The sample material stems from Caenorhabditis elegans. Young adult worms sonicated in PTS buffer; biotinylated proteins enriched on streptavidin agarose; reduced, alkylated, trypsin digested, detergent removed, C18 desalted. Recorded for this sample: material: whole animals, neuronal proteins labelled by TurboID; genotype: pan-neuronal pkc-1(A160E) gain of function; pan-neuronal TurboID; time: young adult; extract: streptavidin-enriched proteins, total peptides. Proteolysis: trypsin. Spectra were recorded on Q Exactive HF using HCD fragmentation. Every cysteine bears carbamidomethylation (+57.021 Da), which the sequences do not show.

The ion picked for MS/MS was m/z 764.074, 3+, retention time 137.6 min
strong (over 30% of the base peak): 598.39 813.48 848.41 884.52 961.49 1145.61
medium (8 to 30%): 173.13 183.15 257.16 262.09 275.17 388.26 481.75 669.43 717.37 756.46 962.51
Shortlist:
1. ARDFGGLMLLATCAGSAPLLQK [99%]
Molecular formula: C100H168N28O29S2
Calculated monoisotopic mass: 2289.1973 Da
Explained intensity: 87%
Cleavages seen: 11 of 21
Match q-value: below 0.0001
From protein: Probable coatomer subunit beta' (copb-2, Q20168)
Observed mass: 2289.200 Da
Order not fixed by the main ion series: A1-L7, L10-A11, T12-C13, P18-L19, Q21-K22
Peaks accounted for: 275.17 [y2]; 388.26 [y3]; 598.39 [y5]; 669.43 [y6]; 756.46 [y7]; 813.48 [y8]; 884.52 [y9]; 717.37 [b7]; 848.41 [b8]; 961.49 [b9]; 1145.61 [b11]; 257.16 [y2-H2O]; 262.09 [internal-TC]